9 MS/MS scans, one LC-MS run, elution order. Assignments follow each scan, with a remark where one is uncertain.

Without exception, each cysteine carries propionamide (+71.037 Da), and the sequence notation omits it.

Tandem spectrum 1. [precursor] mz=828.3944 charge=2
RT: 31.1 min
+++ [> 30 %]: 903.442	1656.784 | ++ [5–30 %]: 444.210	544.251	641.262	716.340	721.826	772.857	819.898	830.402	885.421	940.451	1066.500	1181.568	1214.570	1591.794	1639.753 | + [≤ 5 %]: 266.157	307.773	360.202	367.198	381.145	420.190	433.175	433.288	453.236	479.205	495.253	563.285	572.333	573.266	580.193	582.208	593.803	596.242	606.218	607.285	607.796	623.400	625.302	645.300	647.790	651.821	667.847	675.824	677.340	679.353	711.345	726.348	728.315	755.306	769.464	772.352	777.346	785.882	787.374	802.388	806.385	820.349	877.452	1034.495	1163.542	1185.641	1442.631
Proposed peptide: SFATHTAAM(ox)VQQYGK
Est. probability: 90%
Alternatives: none in contention
Error: -1.9 ppm
Protein: Nuclear receptor coactivator 7 (NCOA7, Q8NI08)
Peak assignments: 367.198: y3+, 495.253: y4+, 544.251: b5+, 625.302: y11++, 645.300: b6+, 675.824: y12++, 711.345: y13++, 716.340: b7+, 787.374: b8+, 819.898: parent-NH3++, 940.451: y8+

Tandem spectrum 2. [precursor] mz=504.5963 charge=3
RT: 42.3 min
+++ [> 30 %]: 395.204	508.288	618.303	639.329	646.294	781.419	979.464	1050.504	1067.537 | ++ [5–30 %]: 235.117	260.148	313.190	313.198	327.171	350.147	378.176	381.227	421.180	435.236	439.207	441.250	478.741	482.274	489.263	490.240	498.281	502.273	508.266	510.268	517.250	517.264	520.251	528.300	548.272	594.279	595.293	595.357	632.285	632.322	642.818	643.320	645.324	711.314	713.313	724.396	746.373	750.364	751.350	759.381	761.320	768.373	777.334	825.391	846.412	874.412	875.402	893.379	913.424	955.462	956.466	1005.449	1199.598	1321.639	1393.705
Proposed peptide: AQIMLCGEITHPK
Est. probability: 99%
Alternatives: none in contention
Error: +2.3 ppm
Protein: SPATS2-like protein (SPATS2L, Q9NUQ6)
Peak assignments: 313.190: b3+, 381.227: y3+, 482.274: y4+, 595.357: y5+, 724.396: y6+, 781.419: y7+, 955.462: y8+, 1199.598: y10+

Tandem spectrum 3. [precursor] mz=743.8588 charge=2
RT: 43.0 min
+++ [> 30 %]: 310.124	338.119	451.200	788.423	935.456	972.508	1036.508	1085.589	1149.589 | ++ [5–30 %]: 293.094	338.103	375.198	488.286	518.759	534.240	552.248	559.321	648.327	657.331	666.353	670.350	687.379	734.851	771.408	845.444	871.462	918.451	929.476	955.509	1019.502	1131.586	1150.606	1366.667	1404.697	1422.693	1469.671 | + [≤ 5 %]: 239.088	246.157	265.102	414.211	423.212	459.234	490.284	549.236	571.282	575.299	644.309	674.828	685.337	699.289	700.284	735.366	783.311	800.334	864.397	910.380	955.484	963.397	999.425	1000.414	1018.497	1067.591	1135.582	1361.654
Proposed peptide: CYLTM(ox)TQALEAR
Est. probability: 99%
Alternatives: none in contention
Error: +5.0 ppm
Protein: Cytoplasmic dynein 1 heavy chain 1 (DYNC1H1, Q14204)
Peak assignments: 246.157: y2+, 310.124: a2+, 338.119: b2+, 375.198: y3+, 423.212: a3+, 451.200: b3+, 459.234: y8-H2O++, 488.286: y4+, 518.759: y9++, 534.240: b4-H2O+, 552.248: b4+, 559.321: y5+, 575.299: y10++, 648.327: y11-NH3++, 670.350: y6-NH3+, 687.379: y6+, 699.289: b5+, 734.851: parent-H2O++, 771.408: y7-NH3+, 788.423: y7+, 800.334: b6+, 864.397: b7-CH4SO+, 871.462: y8-CH4SO+, 910.380: b7-H2O+, 918.451: y8-NH3+, 935.456: y8+, 972.508: y9-CH4SO+, 999.425: b8+, 1018.497: y9-H2O+, 1036.508: y9+, 1085.589: y10-CH4SO+, 1131.586: y10-H2O+, 1149.589: y10+

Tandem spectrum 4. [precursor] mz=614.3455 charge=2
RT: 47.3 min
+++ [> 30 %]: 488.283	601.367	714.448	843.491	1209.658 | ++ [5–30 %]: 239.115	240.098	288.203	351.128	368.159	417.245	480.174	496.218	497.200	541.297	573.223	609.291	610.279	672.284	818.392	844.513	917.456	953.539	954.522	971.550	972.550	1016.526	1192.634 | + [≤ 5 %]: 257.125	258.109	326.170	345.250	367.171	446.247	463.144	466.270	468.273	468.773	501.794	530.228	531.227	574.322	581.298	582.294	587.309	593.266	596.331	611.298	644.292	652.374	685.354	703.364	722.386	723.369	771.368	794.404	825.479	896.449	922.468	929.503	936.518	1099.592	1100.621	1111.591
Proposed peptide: QQQELIAELR
Est. probability: 99%
Alternatives: none in contention
Error: +11.8 ppm
Peak assignments: 239.115: b2-H2O+, 240.098: b2-NH3+, 257.125: b2+, 258.109: int. QE, 288.203: y2+, 367.171: b3-H2O+, 368.159: b3-NH3+, 417.245: y3+, 488.283: y4+, 496.218: b4-H2O+, 497.200: b4-NH3+, 541.297: y9-H2O++, 601.367: y5+, 610.279: b5-NH3+, 714.448: y6+, 722.386: b6-H2O+, 723.369: b6-NH3+, 794.404: b7-NH3+, 825.479: y7-H2O+, 843.491: y7+, 922.468: b8-H2O+, 953.539: y8-H2O+, 954.522: y8-NH3+, 971.550: y8+

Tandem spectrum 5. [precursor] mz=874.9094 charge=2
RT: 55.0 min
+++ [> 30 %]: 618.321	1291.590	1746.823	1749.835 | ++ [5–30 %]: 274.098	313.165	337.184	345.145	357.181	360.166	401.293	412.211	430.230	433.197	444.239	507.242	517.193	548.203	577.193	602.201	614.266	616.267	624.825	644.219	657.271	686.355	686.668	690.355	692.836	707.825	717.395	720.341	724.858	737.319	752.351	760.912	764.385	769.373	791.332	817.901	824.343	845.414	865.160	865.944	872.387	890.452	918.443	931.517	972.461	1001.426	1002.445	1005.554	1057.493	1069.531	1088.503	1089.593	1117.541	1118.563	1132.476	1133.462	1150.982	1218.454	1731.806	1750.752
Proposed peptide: AADSICDGDLVDSQIR
Est. probability: 90%
Alternatives: none in contention
Error: -0.2 ppm
Protein: Replication factor C subunit 1 (RFC1, P35251)
Peak assignments: 345.145: b4+, 614.266: b6-H2O+, 618.321: y5+, 717.395: y6+, 1117.541: y10+, 1291.590: y11+

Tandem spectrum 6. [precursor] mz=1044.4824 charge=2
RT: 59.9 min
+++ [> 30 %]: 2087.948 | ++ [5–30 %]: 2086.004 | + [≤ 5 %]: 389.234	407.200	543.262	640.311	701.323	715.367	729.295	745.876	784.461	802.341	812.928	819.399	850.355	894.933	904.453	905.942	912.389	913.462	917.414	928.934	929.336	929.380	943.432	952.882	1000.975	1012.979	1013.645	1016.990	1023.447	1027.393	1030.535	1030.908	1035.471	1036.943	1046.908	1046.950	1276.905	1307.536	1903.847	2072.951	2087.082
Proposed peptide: SPPEM(ox)LEESDCPSPLELK
Est. probability: 60%
Alternatives: none in contention
Peak assignments: 389.234: y3+, 929.380: b8+, 943.432: y16-H2O++, 1000.975: y17++, 1035.471: parent-H2O++, 1903.847: y16+, 2087.948: parent+

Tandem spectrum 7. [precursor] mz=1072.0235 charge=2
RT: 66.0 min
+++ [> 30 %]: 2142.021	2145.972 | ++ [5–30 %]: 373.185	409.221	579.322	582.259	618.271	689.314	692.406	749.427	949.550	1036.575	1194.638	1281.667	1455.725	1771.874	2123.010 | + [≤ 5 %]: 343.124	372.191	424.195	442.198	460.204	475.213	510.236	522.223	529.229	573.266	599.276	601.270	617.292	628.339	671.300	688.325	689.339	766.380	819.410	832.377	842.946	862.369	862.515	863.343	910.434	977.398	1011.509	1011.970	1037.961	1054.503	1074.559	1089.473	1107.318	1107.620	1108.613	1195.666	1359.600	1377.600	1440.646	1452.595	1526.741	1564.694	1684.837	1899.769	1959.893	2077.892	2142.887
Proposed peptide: SNVASSAACSSASSLGLGLAYR
Est. probability: 99%
Alternatives: none in contention
Error: -2.4 ppm
Protein: Alpha-internexin (INA, Q16352)
Peak assignments: 372.191: b4+, 409.221: y3+, 442.198: b5-NH3+, 529.229: b6-NH3+, 579.322: y5+, 599.276: b7-H2O+, 617.292: b7+, 671.300: b8-NH3+, 688.325: b8+, 692.406: y6+, 749.427: y7+, 862.369: b9+, 862.515: y8+, 949.550: y9+, 1036.575: y10+, 1089.473: b12-H2O+, 1107.620: y11+, 1194.638: y12+, 1281.667: y13+, 1377.600: b15-NH3+, 1455.725: y14+, 1526.741: y15+, 1684.837: y17+, 1771.874: y18+

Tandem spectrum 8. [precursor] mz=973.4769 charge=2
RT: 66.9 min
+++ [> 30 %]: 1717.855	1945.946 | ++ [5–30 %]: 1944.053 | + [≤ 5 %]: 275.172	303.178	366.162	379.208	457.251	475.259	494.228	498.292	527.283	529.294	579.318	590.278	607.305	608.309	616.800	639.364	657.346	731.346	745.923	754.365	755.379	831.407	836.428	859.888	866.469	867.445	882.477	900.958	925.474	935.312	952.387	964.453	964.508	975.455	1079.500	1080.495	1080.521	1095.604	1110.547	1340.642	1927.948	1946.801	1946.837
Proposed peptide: MPHQLFIGGEFVDAEGAK
Est. probability: 99%
Alternatives: none in contention
Error: -0.6 ppm
Protein: Cytosolic 10-formyltetrahydrofolate dehydrogenase (ALDH1L1, O75891)
Peak assignments: 275.172: y3+, 366.162: b3+, 379.208: int. HQL, 475.259: y5+, 494.228: b4+, 590.278: y6+, 607.305: b5+, 754.365: b6+, 836.428: y8+, 867.445: b7+, 964.453: b9-NH3+, 1079.500: y11+, 1110.547: b10+, 1717.855: y16+, 1945.946: parent+

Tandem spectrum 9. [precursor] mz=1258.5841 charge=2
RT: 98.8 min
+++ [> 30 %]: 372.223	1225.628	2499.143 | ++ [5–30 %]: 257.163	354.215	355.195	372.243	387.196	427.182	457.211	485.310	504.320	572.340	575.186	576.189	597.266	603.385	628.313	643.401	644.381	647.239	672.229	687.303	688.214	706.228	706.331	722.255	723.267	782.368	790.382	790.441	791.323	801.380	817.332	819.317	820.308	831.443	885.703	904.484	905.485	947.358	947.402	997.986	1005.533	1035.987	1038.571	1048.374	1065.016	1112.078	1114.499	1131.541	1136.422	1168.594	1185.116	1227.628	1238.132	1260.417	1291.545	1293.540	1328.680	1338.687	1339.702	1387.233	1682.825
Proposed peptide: GCDNNFIEDVLGYTNFASIPQK
Est. probability: 99%
Alternatives: none in contention
Error: -6.1 ppm
Protein: Protein transport protein Sec24B (SEC24B, O95487)
Peak assignments: 354.215: y3-H2O+, 355.195: y3-NH3+, 372.223: y3+, 485.310: y4+, 572.340: y5+, 575.186: b5+, 722.255: b6+, 790.441: y7+, 817.332: b7-H2O+, 904.484: y8+, 947.358: b8-NH3+, 1005.533: y9+, 1168.594: y10+, 1225.628: y11+, 1291.545: b11+, 1338.687: y12+

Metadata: The origin of the sample is Homo sapiens. Recorded for this sample: material: cerebral cortex; clinical group: chronic traumatic encephalopathy; extract: sarkosyl-insoluble fraction. The peptides come from proteins digested with trypsin. Spectrometer: timsTOF Pro.